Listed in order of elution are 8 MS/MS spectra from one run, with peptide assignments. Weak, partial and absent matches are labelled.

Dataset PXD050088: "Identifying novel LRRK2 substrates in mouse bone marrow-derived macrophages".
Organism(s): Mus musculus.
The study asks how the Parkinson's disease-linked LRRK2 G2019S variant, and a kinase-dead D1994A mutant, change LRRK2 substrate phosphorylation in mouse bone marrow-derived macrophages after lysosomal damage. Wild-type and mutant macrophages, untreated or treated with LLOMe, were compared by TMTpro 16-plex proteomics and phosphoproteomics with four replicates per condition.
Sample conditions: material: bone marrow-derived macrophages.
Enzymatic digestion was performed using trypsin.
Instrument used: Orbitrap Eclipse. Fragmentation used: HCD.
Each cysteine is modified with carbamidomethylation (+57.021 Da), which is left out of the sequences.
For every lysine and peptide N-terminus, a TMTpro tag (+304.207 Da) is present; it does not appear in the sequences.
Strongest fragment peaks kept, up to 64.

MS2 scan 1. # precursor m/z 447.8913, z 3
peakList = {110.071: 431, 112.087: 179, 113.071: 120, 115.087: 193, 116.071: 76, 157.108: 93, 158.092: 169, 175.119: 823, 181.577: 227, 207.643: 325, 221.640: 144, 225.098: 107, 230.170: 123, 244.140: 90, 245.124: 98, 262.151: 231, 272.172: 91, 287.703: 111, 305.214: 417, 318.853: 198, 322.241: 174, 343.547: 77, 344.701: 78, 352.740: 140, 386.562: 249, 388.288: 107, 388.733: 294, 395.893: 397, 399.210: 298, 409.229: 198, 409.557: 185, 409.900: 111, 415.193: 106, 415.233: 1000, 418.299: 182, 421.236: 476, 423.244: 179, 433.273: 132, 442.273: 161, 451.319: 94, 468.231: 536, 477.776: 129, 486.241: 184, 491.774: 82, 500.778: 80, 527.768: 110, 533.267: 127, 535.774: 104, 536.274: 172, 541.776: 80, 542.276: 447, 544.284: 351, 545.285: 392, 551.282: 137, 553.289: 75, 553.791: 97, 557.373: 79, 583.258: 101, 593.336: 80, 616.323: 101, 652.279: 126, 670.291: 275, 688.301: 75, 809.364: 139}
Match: LRSDS(ph)HSR
Estimated probability: 95%
Alternative assignments: nothing close
Theoretical neutral mass: 1340.6523 Da
Bonds covered: 6 of 7
Neutral mass: 1340.652 Da
Peak annotations:
175.119  y1 +R
262.151  y2 +S
399.210  y3 +H
418.299  b1 +L
287.703  b2²⁺ +R
388.733  b4²⁺ +SD
157.108  y1-H2O
158.092  y1-NH3
244.140  y2-H2O
245.124  y2-NH3
468.231  y4-H3PO4
583.258  y5-H3PO4
670.291  y6-H3PO4
557.373  b2-NH3
423.244  b5-H3PO4²⁺
491.774  b6-H3PO4²⁺
415.233  prec-H3PO4³⁺
110.071  Imm-H
112.087  Imm-R-NH3
305.214  whole tag

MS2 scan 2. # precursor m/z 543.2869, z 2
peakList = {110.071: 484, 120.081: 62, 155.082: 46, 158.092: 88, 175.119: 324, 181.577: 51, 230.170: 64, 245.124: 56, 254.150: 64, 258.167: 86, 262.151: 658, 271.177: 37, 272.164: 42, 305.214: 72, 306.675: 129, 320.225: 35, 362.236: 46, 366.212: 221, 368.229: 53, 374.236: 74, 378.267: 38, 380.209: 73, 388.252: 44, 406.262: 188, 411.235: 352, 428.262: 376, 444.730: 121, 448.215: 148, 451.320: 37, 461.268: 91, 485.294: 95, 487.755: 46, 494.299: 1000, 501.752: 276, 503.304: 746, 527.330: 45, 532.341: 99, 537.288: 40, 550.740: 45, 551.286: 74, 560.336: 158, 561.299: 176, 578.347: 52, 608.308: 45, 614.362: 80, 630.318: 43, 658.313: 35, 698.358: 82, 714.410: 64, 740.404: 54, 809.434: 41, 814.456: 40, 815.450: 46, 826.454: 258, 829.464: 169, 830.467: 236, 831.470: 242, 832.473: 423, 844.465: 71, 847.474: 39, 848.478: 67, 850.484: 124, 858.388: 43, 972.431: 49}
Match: S(ph)SVPGVR
Estimated probability: 98%
Alternative assignments: nothing close
Theoretical neutral mass: 1084.5603 Da
Bonds covered: 4 of 6
Neutral mass: 1084.559 Da
Peak annotations:
175.119  y1 +R
428.262  y4 +PGV
527.330  y5 +V
614.362  y6 +S
658.313  b3 +S(ph)SV
158.092  y1-NH3
411.235  y4-NH3
461.268  b2-H3PO4
560.336  b3-H3PO4
714.410  b5-H3PO4
630.318  a3
494.299  prec-H3PO4²⁺
254.150  int(VPG)
305.214  whole tag

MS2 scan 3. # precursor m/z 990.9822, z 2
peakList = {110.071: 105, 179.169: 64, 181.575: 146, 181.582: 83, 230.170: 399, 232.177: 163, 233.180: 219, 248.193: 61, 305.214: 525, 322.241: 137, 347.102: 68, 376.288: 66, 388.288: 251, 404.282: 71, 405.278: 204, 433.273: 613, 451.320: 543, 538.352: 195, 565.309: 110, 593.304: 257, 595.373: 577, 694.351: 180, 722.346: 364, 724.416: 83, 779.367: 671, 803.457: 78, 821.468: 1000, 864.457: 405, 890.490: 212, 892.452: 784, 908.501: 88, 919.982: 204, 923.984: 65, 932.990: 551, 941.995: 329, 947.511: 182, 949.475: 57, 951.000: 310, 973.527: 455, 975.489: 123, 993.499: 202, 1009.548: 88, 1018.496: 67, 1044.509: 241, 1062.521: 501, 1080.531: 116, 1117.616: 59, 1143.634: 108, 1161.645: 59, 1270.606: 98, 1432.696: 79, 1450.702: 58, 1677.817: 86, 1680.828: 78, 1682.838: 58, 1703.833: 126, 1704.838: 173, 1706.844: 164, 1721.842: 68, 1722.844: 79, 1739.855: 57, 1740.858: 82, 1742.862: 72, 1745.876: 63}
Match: QCEGITS(ph)PEGSK
Estimated probability: 98%
Alternative assignments: nothing close
Theoretical neutral mass: 1979.9521 Da
Bonds covered: 11 of 11
Neutral mass: 1979.950 Da
Peak annotations:
451.320  y1 +K
538.352  y2 +S
595.373  y3 +G
724.416  y4 +E
821.468  y5 +P
433.273  b1 +Q
593.304  b2 +C
722.346  b3 +E
779.367  b4 +G
892.452  b5 +I
993.499  b6 +T
803.457  y5-H2O
890.490  y6-H3PO4
1161.645  y9-H3PO4
975.489  b6-H2O
1062.521  b7-H3PO4
405.278  a1
565.309  a2
694.351  a3
864.457  a5
941.995  prec-H3PO4²⁺
347.102  int(CEG)
305.214  whole tag

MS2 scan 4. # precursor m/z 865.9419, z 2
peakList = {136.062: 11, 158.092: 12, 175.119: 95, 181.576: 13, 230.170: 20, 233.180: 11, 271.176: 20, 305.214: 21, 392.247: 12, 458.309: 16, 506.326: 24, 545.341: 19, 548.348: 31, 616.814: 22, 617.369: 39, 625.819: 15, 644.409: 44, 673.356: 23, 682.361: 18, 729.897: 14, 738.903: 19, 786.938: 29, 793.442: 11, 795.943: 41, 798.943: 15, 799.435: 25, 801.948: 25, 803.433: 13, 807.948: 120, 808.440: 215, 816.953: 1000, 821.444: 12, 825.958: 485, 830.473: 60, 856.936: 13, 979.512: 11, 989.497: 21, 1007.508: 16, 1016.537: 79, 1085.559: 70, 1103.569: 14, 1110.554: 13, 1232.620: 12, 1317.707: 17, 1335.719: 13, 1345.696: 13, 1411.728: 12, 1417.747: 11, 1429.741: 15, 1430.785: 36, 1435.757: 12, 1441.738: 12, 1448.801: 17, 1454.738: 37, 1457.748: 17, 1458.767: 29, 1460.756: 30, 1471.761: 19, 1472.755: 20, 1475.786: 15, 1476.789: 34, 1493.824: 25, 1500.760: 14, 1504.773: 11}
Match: SRS(ph)GEGEVSGLLR
Estimated probability: 98%
Alternative assignments: nothing close
Theoretical neutral mass: 1729.8685 Da
Bonds covered: 8 of 12
Neutral mass: 1729.869 Da
Peak annotations:
175.119  y1 +R
458.309  y4 +GLL
545.341  y5 +S
644.409  y6 +V
830.473  y8 +GE
1016.537  y10 +GE
392.247  b1 +S
548.348  b2 +R
158.092  y1-NH3
271.176  y2-NH3
1085.559  y11-H3PO4
617.369  b3-H3PO4
803.433  b5-H3PO4
989.497  b7-H3PO4
1232.620  b10-H3PO4
616.814  b10-H3PO4²⁺
1345.696  b11-H3PO4
673.356  b11-H3PO4²⁺
729.897  b12-H3PO4²⁺
816.953  prec-H3PO4²⁺
856.936  prec-H2O²⁺
305.214  whole tag

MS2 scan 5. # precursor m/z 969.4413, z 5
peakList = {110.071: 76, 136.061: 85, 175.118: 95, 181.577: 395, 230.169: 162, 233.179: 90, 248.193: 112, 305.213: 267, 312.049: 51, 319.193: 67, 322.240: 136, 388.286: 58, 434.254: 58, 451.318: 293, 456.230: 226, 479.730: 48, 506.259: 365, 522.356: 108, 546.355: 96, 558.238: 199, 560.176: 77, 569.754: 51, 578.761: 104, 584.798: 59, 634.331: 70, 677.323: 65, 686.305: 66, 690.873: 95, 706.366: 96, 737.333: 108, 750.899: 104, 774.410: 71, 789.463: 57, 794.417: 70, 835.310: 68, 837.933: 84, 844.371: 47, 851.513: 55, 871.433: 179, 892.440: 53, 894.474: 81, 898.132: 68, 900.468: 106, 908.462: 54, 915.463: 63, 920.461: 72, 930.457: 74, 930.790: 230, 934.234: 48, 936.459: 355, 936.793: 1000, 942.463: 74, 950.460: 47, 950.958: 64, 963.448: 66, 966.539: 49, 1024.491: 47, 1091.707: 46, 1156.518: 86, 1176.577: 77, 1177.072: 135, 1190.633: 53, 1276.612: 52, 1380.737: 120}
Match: NTADHDES(ph)PPRT(ph)PTGNAPSSESDIDISSPNVSHDESIAK
Estimated probability: 35%
Alternative assignments: NTADHDES(ph)PPRTPTGNAPSSES(ph)DIDISSPNVSHDESIAK (20%); NTADHDES(ph)PPRTPTGNAPSS(ph)ESDIDISSPNVSHDESIAK (15%); NTADHDES(ph)PPRTPTGNAPS(ph)SESDIDISSPNVSHDESIAK (15%); none of these (15%)
The peaks do not settle the modification site.
Neutral mass: 4842.170 Da
Peak annotations for the first candidate:
451.318  y1 +K
522.356  y2 +A
851.513  y5 +ESI
966.539  y6 +D
1190.633  y8 +SH
750.899  y11²⁺ +PNV
794.417  y12²⁺ +S
837.933  y13²⁺ +S
894.474  y14²⁺ +I
706.366  b4
479.730  b6²⁺ +HD
1156.518  b8-H3PO4
578.761  b8-H3PO4²⁺
844.371  b12-H3PO4²⁺
110.071  Imm-H
305.213  whole tag

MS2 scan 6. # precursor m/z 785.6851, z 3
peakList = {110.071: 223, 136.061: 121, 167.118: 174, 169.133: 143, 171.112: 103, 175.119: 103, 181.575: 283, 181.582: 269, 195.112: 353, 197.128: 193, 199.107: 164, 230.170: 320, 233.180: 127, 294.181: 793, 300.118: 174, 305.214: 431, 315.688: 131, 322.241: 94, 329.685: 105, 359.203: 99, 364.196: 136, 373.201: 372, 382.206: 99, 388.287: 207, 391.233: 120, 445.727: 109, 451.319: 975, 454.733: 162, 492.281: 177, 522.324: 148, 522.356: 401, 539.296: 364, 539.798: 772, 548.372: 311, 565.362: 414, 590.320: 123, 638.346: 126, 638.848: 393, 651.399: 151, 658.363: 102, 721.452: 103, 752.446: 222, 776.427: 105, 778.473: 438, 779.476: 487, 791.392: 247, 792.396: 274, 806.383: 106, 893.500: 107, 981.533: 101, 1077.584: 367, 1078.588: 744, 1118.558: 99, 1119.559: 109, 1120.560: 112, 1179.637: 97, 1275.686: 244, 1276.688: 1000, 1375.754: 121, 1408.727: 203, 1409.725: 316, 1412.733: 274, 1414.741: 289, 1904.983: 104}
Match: FS(ph)HSYLS(ph)DSDTEAK
Estimated probability: 50%
Alternative assignments: FS(ph)HSYLSDS(ph)DTEAK (35%); FSHS(ph)YLS(ph)DSDTEAK (5%)
The peaks do not settle the modification site.
Neutral mass: 2354.033 Da
Peak annotations for the first candidate:
451.319  y1 +K
522.356  y2 +A
651.399  y3 +E
752.446  y4 +T
658.363  b3-H3PO4
329.685  b3-H3PO4²⁺
373.201  b4-H3PO4²⁺
454.733  b5-H3PO4²⁺
110.071  Imm-H
305.214  whole tag

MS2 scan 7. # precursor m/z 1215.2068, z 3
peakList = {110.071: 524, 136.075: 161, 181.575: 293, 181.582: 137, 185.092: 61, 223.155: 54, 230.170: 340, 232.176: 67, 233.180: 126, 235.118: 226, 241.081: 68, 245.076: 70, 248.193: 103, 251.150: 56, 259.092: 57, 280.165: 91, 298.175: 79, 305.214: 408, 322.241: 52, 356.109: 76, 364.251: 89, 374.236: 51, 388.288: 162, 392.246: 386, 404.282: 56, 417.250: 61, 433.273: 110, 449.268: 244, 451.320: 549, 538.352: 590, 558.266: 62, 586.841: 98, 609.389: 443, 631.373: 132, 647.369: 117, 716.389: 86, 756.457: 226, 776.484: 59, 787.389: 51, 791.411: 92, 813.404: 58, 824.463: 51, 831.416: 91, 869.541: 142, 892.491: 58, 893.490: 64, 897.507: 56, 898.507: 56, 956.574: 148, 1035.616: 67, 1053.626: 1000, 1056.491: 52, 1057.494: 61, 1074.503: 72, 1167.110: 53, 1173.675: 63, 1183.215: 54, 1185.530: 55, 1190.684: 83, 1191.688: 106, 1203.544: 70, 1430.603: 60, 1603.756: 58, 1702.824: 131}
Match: SGPTS(ph)DNEEEDDEEDGSYLHPSLFASK
Estimated probability: 95%
Alternative assignments: nothing close
Theoretical neutral mass: 3642.6020 Da
Bonds covered: 11 of 26
Neutral mass: 3642.599 Da
Peak annotations:
451.320  y1 +K
538.352  y2 +S
609.389  y3 +A
756.457  y4 +F
869.541  y5 +L
956.574  y6 +S
1053.626  y7 +P
1190.684  y8 +H
392.246  b1 +S
449.268  b2 +G
647.369  b4 +PT
1035.616  y7-H2O
586.841  y8-H2O²⁺
716.389  b5-H3PO4
831.416  b6-H3PO4
1074.503  b8-H3PO4
1203.544  b9-H3PO4
364.251  a1
185.092  int(PS)
223.155  int(LH-CO)
235.118  int(HP)
241.081  int(EE-H2O)
245.076  int(ED)
251.150  int(LH)
259.092  int(EE)
280.165  int(PSL-H2O)
298.175  int(PSL)
110.071  Imm-H
136.075  Imm-Y
305.214  whole tag
1191.688  y8 13C

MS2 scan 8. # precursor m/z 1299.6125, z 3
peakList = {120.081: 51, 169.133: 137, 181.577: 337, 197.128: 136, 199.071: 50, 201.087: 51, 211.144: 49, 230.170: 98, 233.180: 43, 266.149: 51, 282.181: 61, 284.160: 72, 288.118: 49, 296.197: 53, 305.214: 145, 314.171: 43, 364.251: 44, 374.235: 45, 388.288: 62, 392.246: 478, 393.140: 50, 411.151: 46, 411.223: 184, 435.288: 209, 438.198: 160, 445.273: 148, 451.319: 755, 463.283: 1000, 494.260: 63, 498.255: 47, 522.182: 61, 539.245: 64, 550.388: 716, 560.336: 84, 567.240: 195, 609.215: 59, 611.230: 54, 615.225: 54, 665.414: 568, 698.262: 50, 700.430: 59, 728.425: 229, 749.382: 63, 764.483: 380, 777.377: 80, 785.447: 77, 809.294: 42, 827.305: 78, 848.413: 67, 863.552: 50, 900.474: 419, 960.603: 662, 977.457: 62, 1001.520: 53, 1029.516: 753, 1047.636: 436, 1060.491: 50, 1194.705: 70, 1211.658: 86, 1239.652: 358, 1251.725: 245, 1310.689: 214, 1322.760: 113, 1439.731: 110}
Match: SAPPAGDEPLAETES(ph)ES(ph)EAELAGFSPVVDVK
Estimated probability: 55%
Alternative assignments: SAPPAGDEPLAET(ph)ESES(ph)EAELAGFSPVVDVK (25%); SAPPAGDEPLAET(ph)ES(ph)ESEAELAGFSPVVDVK (20%)
The peaks do not settle the modification site.
Neutral mass: 3895.816 Da
Peak annotations for the first candidate:
451.319  y1 +K
550.388  y2 +V
665.414  y3 +D
764.483  y4 +V
863.552  y5 +V
960.603  y6 +P
1047.636  y7 +S
1194.705  y8 +F
1251.725  y9 +G
1322.760  y10 +A
392.246  b1 +S
463.283  b2 +A
560.336  b3 +P
728.425  b5 +PA
785.447  b6 +G
900.474  b7 +D
1029.516  b8 +E
1239.652  b10 +PL
1310.689  b11 +A
1439.731  b12 +E
374.235  y4-NH3²⁺
445.273  b2-H2O
364.251  a1
435.288  a2
700.430  a5
1001.520  a8
1211.658  a10
169.133  int(PV-CO)
197.128  int(PV)
201.087  int(AE)
211.144  int(PL)
266.149  int(APP)
282.181  int(PLA)
284.160  int(SPV)
296.197  int(PVV)
314.171  int(LAE)
411.223  int(EPLA)
438.198  int(PPAGD)
567.240  int(PPAGDE)
120.081  Imm-F
305.214  whole tag